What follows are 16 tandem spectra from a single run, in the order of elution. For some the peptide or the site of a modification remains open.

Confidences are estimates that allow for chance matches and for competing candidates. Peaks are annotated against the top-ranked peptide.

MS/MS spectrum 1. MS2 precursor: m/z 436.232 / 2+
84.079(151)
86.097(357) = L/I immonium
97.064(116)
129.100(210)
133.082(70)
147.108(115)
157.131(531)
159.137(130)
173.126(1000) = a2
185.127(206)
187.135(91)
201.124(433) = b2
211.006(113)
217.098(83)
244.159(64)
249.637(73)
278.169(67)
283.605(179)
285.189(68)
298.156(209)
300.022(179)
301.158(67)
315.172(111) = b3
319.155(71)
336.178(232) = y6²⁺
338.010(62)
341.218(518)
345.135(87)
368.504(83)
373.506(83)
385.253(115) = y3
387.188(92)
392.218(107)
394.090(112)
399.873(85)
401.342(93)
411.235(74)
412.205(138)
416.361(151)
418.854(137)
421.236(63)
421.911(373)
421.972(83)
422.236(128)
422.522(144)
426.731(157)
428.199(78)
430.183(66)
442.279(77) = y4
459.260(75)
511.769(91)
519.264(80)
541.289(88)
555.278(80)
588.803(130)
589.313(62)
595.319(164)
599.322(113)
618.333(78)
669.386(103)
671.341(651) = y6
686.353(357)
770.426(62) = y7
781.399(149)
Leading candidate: TVNDGPLR
Probability correct: 0.90
Alternative assignments: none close
Bonds covered: 5 of 7
Measured neutral mass: 870.449 Da
Peptide ends: one end was not made by the enzyme

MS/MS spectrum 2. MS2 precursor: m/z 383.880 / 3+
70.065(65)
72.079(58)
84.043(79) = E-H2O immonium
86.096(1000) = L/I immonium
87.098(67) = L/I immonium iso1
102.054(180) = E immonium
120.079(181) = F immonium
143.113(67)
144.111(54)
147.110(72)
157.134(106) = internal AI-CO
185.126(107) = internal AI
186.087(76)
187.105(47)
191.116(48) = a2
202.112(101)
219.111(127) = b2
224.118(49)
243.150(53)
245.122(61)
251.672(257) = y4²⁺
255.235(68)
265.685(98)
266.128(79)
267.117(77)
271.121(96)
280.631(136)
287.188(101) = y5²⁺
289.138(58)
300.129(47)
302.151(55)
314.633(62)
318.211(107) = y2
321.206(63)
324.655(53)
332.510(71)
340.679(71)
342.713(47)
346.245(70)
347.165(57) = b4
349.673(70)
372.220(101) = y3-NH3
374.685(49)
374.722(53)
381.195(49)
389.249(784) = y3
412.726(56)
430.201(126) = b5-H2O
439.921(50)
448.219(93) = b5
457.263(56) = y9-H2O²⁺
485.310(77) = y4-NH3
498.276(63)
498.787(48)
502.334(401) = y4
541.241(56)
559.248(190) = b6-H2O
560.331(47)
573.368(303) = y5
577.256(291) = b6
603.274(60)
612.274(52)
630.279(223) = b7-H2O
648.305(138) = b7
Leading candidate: FAAGTEAIAKK(carb)
Probability correct: 0.55
Alternative assignments: FAAGTEAIAK(carb)K - 0.35
Measured neutral mass: 1148.618 Da

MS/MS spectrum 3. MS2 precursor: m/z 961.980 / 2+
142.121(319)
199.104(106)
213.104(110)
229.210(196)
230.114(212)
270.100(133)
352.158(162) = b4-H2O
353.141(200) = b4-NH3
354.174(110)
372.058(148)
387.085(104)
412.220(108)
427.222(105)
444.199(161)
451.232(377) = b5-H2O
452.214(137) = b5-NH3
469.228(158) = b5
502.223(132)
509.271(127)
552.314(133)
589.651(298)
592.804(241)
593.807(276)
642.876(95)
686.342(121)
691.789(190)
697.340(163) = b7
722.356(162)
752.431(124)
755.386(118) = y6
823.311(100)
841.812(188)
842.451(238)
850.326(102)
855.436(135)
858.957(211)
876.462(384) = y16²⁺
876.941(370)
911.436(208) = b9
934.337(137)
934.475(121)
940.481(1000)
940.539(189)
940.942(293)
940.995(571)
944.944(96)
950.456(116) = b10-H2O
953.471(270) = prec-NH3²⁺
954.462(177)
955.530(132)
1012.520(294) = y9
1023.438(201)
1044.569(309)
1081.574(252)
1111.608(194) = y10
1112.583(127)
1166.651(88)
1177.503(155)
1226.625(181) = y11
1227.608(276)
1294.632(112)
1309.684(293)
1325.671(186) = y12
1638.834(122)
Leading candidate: GNPTVEVDVGLSNGTK(carb)HR
Probability correct: 0.35
Alternative assignments: none close
Measured neutral mass: 1921.945 Da

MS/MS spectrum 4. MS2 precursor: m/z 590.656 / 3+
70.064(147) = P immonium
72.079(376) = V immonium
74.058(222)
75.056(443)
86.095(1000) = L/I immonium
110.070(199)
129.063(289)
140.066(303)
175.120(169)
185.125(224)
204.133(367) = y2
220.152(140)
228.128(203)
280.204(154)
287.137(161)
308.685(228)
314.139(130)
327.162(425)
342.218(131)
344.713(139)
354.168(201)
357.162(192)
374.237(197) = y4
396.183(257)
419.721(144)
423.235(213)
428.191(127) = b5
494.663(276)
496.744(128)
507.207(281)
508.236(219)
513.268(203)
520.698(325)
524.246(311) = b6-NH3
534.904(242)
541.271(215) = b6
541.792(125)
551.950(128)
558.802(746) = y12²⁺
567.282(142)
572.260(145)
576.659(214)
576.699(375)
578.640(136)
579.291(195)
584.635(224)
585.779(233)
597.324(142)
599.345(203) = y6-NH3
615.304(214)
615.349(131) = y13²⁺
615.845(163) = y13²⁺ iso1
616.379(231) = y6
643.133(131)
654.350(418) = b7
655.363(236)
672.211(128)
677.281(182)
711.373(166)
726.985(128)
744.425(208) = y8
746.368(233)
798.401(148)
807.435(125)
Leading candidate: GAGQNIIPSSTGAAK(carb)AVGK
Probability correct: 0.30
Alternative assignments: GAGQNIIPSSTGAAKAVGK(carb) - 0.10
Measured neutral mass: 1768.946 Da

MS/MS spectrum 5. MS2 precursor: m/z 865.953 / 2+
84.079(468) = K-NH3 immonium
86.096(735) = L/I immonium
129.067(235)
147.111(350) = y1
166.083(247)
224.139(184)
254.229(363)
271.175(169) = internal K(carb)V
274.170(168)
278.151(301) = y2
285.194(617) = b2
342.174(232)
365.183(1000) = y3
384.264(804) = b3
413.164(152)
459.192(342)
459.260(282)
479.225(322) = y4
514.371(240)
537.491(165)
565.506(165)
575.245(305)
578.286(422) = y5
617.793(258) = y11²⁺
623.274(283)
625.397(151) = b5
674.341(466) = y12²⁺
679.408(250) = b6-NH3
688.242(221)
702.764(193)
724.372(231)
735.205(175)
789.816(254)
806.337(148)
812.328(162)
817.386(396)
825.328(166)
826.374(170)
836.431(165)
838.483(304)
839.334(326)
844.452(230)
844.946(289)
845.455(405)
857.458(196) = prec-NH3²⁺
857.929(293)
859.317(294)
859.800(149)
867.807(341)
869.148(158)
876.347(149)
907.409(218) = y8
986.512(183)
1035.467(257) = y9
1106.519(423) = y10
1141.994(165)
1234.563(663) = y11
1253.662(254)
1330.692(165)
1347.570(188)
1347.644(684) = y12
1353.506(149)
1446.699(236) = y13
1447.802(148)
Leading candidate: IK(carb)VLQAQDDVVNSMK
Probability correct: 0.90
Alternative assignments: none close
Bonds covered: 11 of 14
Measured neutral mass: 1729.891 Da

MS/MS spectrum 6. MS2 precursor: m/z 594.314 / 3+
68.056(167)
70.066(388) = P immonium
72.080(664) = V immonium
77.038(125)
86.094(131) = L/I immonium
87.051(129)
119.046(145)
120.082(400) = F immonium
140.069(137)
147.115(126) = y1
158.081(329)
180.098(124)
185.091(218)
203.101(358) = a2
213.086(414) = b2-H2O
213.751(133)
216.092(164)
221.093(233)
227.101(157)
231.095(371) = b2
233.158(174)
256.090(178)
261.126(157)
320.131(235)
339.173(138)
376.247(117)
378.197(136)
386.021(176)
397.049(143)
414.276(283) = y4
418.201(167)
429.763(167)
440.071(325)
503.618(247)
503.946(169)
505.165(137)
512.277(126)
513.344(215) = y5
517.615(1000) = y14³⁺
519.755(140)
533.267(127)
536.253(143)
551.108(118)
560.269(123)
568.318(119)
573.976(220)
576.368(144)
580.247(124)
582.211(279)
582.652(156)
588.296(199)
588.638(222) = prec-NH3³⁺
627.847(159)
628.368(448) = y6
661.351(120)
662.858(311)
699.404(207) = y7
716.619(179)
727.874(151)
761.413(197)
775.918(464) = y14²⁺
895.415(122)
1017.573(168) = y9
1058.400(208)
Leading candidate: ETPEAHVFK(carb)ADVPGLK
Probability correct: 0.40
Alternative assignments: none close
Measured neutral mass: 1779.920 Da

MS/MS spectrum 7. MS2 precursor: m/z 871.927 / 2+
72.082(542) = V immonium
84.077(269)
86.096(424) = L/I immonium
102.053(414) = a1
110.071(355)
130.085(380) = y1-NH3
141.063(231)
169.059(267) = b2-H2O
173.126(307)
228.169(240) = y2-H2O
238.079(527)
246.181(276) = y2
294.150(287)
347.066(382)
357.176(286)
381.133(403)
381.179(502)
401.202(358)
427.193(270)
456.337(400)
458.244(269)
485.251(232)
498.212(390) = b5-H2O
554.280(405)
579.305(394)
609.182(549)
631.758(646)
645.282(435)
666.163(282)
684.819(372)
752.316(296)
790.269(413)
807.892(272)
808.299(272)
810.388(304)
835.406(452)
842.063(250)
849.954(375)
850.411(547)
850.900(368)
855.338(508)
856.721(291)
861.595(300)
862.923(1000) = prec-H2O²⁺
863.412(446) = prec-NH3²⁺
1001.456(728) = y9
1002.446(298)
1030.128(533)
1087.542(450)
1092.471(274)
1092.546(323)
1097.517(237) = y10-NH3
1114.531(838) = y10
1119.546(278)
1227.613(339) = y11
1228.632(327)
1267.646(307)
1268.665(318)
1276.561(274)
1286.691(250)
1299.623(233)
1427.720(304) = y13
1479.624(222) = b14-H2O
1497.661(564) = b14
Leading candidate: EGETVLLPEYGGTEVK and a sodium ion in place of a proton (+21.982 Da), position not fixed by the fragments
Probability correct: 0.40
Alternative assignments: none close
Measured neutral mass: 1741.839 Da

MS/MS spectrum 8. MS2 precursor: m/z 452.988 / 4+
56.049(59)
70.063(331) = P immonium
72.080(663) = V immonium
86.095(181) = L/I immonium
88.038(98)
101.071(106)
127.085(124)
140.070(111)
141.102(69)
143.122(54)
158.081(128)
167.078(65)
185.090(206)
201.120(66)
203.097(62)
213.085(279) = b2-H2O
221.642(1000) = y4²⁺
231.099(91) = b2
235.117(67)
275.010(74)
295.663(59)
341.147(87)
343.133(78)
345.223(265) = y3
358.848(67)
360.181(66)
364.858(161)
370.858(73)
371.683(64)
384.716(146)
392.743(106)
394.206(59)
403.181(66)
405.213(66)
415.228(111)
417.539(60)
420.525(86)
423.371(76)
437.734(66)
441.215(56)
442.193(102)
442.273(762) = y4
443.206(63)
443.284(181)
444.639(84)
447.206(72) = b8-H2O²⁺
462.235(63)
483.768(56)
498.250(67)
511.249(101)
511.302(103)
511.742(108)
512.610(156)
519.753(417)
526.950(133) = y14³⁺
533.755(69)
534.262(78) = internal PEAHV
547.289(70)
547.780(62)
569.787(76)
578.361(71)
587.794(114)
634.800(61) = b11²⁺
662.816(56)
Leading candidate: ETPEAHVFK(carb)ADVPGLR
Probability correct: 0.25
Alternative assignments: none close
Measured neutral mass: 1807.923 Da

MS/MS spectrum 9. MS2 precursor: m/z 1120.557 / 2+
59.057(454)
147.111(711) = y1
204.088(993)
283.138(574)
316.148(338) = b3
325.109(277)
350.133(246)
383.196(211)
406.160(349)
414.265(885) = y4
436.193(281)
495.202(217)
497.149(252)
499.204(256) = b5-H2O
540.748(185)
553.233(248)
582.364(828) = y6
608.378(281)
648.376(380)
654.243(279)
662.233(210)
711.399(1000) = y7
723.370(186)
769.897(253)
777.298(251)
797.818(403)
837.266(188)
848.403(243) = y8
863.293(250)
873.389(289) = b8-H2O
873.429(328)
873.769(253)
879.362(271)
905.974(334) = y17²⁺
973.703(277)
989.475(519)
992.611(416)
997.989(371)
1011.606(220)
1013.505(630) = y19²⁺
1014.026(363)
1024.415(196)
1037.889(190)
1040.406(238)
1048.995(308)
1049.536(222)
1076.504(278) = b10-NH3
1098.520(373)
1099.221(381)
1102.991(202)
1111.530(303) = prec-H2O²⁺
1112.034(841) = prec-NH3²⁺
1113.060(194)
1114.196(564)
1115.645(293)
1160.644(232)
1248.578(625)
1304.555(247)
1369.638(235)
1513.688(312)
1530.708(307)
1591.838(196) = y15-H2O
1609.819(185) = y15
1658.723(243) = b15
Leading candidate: VDTNSNLFTTVTVDEPAPGLK with a sodium ion in place of a proton (+21.982 Da); the site is not settled
Probability correct: 0.40
Alternative assignments: none close
Measured neutral mass: 2239.099 Da

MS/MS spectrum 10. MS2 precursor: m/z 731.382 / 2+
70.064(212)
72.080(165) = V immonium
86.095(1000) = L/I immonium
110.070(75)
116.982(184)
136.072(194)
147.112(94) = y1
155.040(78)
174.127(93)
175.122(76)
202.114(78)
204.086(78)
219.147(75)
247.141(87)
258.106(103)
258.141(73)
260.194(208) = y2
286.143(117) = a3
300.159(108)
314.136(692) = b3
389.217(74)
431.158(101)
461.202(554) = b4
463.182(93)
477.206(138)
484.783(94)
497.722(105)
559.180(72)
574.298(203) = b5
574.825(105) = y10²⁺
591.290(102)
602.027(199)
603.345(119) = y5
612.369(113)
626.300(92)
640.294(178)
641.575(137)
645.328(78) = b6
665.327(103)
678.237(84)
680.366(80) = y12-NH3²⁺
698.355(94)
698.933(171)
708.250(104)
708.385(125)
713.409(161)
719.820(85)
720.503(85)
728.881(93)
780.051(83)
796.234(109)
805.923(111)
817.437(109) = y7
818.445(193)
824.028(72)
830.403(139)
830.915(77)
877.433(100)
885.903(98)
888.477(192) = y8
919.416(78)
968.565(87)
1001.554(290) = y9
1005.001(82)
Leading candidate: (fo)-GDLFLADVNTQLK
Probability correct: 0.90
Alternative assignments: none close
Bonds covered: 7 of 12
Measured neutral mass: 1460.749 Da

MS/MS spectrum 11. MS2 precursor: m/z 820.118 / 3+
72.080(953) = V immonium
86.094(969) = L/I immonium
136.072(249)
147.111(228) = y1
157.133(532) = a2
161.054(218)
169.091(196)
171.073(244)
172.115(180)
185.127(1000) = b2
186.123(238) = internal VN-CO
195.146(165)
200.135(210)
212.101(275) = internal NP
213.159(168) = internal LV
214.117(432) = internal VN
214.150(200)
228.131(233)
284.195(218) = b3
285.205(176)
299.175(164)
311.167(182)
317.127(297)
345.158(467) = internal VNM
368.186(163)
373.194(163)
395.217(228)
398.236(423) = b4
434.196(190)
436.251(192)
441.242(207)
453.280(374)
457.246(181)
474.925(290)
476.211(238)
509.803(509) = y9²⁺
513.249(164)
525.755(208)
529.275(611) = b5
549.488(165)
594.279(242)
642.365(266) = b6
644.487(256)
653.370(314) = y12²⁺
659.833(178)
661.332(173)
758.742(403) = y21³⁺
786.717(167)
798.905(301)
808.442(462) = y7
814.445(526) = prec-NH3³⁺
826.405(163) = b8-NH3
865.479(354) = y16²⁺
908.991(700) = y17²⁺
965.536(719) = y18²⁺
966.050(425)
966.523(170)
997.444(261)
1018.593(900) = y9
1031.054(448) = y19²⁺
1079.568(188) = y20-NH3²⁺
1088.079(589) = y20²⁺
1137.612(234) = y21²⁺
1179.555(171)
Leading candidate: ALVNMISNPVNSTVPIASEVFKK
Probability correct: 0.90
Alternative assignments: none close
Bonds covered: 10 of 22
Measured neutral mass: 2457.332 Da
Peptide ends: one end was not made by the enzyme

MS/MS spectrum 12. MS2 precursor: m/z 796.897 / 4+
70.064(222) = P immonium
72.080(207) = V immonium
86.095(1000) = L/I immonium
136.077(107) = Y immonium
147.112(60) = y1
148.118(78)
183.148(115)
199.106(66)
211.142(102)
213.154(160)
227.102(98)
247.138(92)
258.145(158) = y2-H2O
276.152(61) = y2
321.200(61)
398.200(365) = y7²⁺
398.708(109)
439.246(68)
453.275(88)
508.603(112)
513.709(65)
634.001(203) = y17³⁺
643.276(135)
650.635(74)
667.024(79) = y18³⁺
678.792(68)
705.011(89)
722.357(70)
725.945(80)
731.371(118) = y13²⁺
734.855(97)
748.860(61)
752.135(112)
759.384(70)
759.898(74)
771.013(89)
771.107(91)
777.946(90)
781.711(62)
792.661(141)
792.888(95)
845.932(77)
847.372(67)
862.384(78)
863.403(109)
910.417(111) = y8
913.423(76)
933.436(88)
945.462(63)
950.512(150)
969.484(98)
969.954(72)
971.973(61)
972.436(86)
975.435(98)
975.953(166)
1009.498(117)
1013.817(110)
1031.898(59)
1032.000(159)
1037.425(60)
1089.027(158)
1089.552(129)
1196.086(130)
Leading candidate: YAVIC(cam)QENGLVPIVEPEILVDGPHDIEK plus a potassium ion in place of a proton (+37.956 Da), site not determined
Probability correct: 0.40
Alternative assignments: none close
Measured neutral mass: 3183.559 Da

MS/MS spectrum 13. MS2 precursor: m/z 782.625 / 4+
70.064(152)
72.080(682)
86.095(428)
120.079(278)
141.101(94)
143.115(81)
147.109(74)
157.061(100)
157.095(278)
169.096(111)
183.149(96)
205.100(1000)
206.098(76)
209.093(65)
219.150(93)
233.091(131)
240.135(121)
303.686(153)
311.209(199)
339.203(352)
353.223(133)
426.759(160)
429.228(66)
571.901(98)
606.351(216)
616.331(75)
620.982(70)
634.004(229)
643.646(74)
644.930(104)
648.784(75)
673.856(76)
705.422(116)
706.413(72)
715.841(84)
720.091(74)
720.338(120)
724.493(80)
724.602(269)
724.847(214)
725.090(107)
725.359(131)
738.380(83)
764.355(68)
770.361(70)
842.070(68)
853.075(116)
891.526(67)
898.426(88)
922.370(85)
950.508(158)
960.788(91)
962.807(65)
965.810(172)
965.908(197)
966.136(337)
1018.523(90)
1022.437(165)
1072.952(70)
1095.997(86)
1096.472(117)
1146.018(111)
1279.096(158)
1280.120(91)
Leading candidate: not identified
Measured neutral mass: 3126.471 Da

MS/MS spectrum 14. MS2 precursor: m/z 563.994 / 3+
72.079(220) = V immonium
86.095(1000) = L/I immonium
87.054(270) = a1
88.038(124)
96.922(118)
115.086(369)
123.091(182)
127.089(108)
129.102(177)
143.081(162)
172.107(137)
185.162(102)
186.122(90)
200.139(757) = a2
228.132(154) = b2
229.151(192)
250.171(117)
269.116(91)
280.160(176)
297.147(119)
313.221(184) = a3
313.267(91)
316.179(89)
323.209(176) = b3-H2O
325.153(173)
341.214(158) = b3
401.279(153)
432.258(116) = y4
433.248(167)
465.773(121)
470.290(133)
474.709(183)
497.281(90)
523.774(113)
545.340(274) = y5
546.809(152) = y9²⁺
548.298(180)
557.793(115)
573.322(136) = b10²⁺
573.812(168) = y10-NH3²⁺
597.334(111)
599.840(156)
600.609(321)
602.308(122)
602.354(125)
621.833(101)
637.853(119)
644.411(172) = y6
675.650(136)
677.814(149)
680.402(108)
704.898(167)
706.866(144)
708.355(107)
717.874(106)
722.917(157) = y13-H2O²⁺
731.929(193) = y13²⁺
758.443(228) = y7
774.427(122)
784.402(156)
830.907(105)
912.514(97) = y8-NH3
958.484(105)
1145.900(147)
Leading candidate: NLLSVAYK(carb)NVIGSLR
Probability correct: 0.85
Alternative assignments: none close
Bonds covered: 7 of 14
Measured neutral mass: 1688.960 Da

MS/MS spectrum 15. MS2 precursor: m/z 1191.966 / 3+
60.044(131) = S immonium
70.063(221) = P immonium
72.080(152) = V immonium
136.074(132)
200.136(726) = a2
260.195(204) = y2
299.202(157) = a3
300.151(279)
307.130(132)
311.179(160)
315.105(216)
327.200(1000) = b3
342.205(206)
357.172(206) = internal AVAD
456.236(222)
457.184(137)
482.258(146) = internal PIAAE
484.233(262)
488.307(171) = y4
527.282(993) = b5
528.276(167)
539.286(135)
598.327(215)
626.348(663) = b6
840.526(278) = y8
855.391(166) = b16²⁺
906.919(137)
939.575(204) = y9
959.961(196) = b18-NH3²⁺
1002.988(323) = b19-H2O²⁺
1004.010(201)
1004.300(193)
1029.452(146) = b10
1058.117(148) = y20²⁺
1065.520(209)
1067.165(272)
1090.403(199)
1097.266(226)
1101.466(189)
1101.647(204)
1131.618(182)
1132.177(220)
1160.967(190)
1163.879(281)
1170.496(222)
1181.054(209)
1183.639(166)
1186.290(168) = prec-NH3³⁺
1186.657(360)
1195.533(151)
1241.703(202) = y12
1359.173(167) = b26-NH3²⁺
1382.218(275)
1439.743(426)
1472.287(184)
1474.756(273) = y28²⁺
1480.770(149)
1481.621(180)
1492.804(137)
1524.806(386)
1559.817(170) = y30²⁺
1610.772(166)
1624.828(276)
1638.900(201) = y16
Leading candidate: NLVEAVADNCPDAFIHIISNPVNSTVPIAAEVLK
Probability correct: 0.90
Alternative assignments: none close
Bonds covered: 13 of 33
Measured neutral mass: 3572.876 Da

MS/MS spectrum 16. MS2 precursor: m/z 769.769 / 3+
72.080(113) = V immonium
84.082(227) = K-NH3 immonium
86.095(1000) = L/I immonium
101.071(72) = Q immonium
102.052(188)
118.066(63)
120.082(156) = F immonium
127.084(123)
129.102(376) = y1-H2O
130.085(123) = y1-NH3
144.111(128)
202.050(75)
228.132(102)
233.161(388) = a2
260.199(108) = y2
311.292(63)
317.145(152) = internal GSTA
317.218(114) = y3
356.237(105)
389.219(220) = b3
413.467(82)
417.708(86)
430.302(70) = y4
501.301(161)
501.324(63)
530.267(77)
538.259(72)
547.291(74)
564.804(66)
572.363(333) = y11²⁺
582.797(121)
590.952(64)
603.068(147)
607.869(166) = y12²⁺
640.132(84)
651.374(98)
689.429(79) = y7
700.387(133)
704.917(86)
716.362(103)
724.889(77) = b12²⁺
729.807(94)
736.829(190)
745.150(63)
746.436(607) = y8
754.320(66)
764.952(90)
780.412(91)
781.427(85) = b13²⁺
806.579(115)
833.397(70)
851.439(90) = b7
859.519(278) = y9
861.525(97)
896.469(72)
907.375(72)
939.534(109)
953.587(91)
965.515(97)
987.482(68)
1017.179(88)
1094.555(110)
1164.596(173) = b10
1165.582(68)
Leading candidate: LFQVEYAIEAIK(carb)LGSTAIGLK
Probability correct: 0.90
Alternative assignments: none close
Bonds covered: 10 of 20
Measured neutral mass: 2306.285 Da

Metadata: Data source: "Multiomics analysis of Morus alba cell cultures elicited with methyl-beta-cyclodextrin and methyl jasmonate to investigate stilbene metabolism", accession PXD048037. Taxonomy: Morus alba. Protein digestion was performed with trypsin. Instrument: 6550 iFunnel Q-TOF LC/MS; fragmentation: CID.